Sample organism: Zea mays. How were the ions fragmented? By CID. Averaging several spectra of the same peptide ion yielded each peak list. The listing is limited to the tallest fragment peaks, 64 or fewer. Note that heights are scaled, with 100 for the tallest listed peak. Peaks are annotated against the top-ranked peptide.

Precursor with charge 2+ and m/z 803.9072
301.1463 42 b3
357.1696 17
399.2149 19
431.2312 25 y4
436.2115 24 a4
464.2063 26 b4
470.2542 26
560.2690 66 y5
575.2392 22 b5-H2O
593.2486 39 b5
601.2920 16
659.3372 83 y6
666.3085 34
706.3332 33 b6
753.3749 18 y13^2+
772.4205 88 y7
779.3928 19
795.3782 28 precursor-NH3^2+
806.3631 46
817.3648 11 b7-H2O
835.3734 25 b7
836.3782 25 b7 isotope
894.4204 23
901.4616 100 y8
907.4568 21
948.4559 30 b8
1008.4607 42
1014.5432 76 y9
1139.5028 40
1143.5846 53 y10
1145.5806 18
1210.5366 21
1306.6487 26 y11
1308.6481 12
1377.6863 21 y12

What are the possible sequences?
TQAYELEIVEANAR (0.99)